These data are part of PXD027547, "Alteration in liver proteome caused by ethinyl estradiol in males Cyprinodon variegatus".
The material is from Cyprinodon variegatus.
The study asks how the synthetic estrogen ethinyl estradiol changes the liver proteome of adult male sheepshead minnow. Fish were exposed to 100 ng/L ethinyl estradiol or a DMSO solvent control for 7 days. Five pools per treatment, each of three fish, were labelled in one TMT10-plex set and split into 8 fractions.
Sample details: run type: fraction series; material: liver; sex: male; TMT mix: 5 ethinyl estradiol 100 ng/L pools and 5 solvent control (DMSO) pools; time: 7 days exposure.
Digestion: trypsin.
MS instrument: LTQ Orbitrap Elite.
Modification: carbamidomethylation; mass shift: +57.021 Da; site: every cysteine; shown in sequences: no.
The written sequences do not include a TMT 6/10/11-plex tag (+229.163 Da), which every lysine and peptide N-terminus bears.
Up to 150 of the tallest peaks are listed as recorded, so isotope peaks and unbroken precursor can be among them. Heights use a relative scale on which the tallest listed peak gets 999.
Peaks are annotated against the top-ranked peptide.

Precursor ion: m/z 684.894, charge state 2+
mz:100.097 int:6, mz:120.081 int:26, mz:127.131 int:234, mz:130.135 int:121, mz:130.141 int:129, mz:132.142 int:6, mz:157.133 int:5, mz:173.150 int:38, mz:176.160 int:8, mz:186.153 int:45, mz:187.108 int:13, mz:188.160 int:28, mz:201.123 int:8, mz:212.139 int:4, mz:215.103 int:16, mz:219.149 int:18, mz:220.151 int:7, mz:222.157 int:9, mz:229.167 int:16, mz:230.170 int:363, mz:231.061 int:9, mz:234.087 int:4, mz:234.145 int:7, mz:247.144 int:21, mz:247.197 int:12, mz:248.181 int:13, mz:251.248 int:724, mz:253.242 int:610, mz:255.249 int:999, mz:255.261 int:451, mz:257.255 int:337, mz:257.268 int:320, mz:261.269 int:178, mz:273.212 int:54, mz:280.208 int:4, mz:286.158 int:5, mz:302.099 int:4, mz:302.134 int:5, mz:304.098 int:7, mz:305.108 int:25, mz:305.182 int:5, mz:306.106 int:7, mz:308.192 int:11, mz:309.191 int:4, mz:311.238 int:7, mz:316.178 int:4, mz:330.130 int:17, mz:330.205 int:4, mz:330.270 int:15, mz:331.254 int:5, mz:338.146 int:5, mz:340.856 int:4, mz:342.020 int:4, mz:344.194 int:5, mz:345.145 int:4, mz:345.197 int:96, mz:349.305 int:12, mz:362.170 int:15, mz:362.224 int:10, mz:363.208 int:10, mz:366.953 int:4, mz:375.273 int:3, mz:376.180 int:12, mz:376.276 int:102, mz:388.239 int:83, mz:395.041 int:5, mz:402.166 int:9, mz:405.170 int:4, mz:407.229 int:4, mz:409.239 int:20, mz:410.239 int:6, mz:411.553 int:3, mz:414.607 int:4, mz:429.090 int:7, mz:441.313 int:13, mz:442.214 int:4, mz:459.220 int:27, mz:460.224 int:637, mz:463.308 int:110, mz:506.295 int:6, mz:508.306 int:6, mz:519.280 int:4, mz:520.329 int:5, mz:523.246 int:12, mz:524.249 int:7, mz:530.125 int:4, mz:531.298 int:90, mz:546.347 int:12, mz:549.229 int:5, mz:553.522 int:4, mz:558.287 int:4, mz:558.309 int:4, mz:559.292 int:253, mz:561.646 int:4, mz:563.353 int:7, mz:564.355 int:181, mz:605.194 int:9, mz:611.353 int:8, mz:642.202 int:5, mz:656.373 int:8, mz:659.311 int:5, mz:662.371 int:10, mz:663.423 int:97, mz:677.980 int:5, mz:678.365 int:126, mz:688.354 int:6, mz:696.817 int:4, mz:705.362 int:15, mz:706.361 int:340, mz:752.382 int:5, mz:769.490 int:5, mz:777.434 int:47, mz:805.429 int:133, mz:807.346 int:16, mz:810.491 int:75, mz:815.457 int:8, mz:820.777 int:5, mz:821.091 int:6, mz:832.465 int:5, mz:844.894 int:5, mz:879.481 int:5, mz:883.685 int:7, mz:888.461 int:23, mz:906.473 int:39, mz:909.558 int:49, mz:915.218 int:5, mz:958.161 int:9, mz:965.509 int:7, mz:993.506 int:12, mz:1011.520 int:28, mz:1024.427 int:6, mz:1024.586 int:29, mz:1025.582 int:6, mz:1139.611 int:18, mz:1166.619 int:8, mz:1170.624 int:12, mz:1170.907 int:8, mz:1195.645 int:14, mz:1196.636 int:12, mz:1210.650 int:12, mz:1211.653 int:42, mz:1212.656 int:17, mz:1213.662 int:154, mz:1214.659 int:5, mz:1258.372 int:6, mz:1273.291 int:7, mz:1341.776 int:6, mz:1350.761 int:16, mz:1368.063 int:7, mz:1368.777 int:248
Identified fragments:
376.28: y1+
463.31: y2+
564.36: y3+
663.42: y4+
810.49: y5+
909.56: y6+
1024.59: y7+
345.20: b1+
460.22: b2+
559.29: b3+
706.36: b4+
805.43: b5+
906.47: b6+
993.51: b7+
546.35: y3-H2O+
442.21: b2-H2O+
688.35: b4-H2O+
888.46: b6-H2O+
531.30: a3+
678.37: a4+
777.43: a5+
965.51: a7+
1368.78: parent+
362.17: int(DVF)
120.08: F immonium
230.17: cleaved tag
127.13: reporter
130.14: reporter
130.14: reporter
1025.58: y7+ isotope
Top candidate: DDVFVTSK
Estimated probability: 99%
Mods: only the fixed ones
Elemental formula: C56[13C]8H103N11[15N]2O19
Calculated monoisotopic mass: 1367.7702 Da
Bonds covered: 7 of 7
Protein match: alcohol dehydrogenase (NADP(+)) (A0A3Q2FT72)
Residues whose order the peaks leave open: none